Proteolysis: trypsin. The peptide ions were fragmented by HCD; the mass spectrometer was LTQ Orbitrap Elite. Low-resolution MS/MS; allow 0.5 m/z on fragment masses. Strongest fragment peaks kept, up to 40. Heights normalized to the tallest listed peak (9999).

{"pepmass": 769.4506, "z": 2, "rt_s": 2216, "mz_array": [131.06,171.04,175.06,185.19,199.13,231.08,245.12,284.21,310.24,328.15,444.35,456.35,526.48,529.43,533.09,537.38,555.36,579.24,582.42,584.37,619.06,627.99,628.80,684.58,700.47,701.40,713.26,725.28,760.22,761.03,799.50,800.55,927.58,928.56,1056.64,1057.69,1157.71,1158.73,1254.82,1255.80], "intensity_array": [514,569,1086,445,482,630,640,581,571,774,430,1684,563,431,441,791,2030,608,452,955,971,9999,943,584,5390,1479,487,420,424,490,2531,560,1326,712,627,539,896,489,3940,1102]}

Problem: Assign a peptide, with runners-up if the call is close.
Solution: LGIPTEKVPISIDR
P(correct): 99%

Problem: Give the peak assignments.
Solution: y(1) at 175.06, y(6) at 700.47, y(7) at 799.50, y(8) at 927.58, y(9) at 1056.64, y(10) at 1157.71, y(11) at 1254.82, y(11)^2 at 627.99, y(12)^2 at 684.58, b(2) at 171.04, b(3) at 284.21, y(11)-H2O^2 at 619.06, y(6) 13C at 701.40, y(7) 13C at 800.55, y(8) 13C at 928.56, y(10) 13C at 1158.73, y(11) 13C at 1255.80

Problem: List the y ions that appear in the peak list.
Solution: y1, y6, y7, y8, y9, y10, y11 and y12.

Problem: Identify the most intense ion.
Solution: The peak at m/z 627.99 belongs to y(11)^2, i.e. the last 11 residues (PTEKVPISIDR), charge 2+.

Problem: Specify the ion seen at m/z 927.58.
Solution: The identity of the m/z 927.58 peak is y(8): the last 8 residues (KVPISIDR), charge 1+.